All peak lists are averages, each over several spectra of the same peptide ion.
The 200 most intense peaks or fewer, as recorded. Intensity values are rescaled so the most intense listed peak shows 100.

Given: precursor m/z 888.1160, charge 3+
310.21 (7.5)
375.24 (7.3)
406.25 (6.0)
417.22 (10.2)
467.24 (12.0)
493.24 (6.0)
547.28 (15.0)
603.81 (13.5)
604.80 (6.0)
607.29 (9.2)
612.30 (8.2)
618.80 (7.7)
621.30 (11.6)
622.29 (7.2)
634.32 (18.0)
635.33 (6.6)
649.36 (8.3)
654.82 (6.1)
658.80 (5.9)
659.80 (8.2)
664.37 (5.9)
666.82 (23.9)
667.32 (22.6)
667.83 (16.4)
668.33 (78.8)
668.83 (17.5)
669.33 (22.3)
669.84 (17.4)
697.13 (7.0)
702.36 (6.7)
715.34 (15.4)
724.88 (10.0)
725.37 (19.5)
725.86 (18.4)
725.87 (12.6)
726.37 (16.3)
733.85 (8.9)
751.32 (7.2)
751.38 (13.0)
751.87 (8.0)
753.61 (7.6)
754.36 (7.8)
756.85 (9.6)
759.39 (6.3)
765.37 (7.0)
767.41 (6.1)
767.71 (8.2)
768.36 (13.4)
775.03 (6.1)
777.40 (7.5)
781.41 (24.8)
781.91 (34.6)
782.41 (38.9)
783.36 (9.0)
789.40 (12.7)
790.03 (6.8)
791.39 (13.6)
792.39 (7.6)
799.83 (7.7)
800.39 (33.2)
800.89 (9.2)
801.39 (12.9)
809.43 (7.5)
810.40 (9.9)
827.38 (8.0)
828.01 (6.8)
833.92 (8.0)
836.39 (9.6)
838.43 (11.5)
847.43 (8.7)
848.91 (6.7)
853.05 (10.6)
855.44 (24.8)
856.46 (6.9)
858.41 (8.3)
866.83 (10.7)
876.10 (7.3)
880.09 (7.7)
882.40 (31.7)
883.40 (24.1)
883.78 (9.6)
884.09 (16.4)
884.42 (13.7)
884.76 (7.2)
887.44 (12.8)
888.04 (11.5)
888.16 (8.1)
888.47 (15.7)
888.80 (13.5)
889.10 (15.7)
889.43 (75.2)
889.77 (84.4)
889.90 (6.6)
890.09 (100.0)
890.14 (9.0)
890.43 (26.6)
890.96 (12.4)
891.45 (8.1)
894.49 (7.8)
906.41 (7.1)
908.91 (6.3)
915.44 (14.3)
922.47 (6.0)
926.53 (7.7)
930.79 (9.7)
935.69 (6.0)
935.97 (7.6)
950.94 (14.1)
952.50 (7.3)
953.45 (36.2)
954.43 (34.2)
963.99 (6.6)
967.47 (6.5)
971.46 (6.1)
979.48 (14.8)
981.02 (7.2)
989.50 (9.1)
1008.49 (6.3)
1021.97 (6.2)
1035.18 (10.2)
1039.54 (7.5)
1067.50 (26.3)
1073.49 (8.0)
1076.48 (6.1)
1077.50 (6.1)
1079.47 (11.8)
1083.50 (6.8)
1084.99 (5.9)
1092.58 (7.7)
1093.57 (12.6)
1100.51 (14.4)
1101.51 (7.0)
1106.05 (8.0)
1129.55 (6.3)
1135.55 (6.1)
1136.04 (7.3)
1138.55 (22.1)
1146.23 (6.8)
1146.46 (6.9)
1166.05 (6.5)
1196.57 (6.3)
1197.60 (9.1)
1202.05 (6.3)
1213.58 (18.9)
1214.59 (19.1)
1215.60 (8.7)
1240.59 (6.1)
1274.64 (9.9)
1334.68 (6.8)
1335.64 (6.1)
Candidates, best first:
1. PHVNVSPTFIN[+0.9840]ELLFANFQSMQK - confident
Modified residues: deamidation on N11
Chemical formula: C122H184N30O35S
Calculated monoisotopic mass: 2661.3261 Da
Intensity explained: 24%
Bond coverage: 12 of 22
Residues whose order the peaks leave open: P1-H2, V3-V5, P7-F9, N11-L13, S20-K23
What each peak is: 493.24 = y4, 621.30 = y5, 768.36 = y6, 882.40 = y7, 953.45 = y8, 1100.51 = y9, 1213.58 = y10, 607.29 = y10(2+), 1214.59 = y21(2+), 547.28 = b5, 634.32 = b6, 979.48 = b9, 1092.58 = b10, 725.37 = b13(2+), 781.91 = b14(2+), 855.44 = b15(2+), 890.96 = b16(2+), 751.32 = y6-NH3, 1083.50 = y9-NH3, 1196.57 = y10-NH3, 654.82 = y11-H2O(2+), 833.92 = y14-NH3(2+), 1274.64 = y22-NH3(2+), 659.80 = b12-H2O(2+), 635.33 = b6+i, 725.87 = b13(2+)+i, 726.37 = b13(2+)+2i, 782.41 = b14(2+)+i, 883.40 = y7+i, 884.42 = y7+2i, 1101.51 = y9+i

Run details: Taxon: Zea mays. Dissociation method: CID.